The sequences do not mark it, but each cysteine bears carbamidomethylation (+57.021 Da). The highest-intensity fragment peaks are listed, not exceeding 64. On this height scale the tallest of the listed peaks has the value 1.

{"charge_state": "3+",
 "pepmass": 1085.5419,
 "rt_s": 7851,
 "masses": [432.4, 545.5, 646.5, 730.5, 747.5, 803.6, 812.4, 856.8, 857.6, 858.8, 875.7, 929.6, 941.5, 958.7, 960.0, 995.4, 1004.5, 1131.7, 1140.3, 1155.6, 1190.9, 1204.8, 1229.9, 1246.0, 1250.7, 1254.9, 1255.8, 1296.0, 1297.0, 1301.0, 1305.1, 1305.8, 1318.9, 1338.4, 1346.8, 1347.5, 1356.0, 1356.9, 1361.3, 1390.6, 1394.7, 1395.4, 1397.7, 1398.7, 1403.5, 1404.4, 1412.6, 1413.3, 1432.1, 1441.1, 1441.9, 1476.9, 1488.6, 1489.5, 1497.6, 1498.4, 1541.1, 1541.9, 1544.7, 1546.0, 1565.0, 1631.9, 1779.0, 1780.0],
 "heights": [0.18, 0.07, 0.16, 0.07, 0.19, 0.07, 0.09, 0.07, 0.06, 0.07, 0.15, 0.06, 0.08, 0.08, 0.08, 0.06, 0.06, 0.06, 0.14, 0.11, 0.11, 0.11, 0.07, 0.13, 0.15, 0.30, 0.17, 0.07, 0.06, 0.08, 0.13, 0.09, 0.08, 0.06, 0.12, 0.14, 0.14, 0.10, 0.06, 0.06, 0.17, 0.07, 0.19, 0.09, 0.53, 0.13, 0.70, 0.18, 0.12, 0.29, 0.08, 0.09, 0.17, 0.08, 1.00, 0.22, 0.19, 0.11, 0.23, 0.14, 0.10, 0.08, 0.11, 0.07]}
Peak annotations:
| m/z | ion |
|---|---|
| 432.4 | y4 |
| 646.5 | y6 |
| 747.5 | y7 |
| 875.7 | y8 |
| 1204.8 | y11 |
| 1318.9 | y12 |
| 1476.9 | y14 |
| 812.4 | y15++ |
| 929.6 | y17++ |
| 1250.7 | b13 |
| 1397.7 | b14 |
| 1544.7 | b15 |
| 1631.9 | b16 |
| 1779.0 | b17 |
| 1140.3 | b22++ |
| 1190.9 | b23++ |
| 1254.9 | b24++ |
| 1305.1 | b25++ |
| 1356.0 | b26++ |
| 1412.6 | b27++ |
| 1497.6 | b29++ |
| 1541.1 | b30++ |
| 730.5 | y7-NH3 |
| 958.7 | y9-H2O |
| 803.6 | y15-H2O++ |
| 1155.6 | y21-H2O++ |
| 960.0 | b19-H2O++ |
| 1346.8 | b26-H2O++ |
| 1403.5 | b27-H2O++ |
| 1441.1 | b28++ or y27-H2O++ |
| 1398.7 | b14 M+1 |
| 1780.0 | b17 M+1 |
Possible peptides:
#1 AAITADAIAEHADFFSFGTNDLTQTTLGLSR | 0.99
Mods: none; Molecular formula: C143H220N38O49; Calculated monoisotopic mass: 3253.5891 Da; Precursor error: +4.5 ppm; Matched intensity: 65%; Residues whose order the peaks leave open: A1-D13, G18-T19, D21-L22, G28-L29

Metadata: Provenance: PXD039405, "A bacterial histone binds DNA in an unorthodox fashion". Sample details: organism: Bdellovibrio bacteriovorus; material: cells; extract: sucrose gradient top fraction (soluble cytosolic proteins); method: LTQ Orbitrap Velos, CID, 120 min stepped gradient. Digestion enzyme: trypsin. The experiment used CID for fragmentation. Low-resolution MS/MS; allow 0.5 m/z on fragment masses.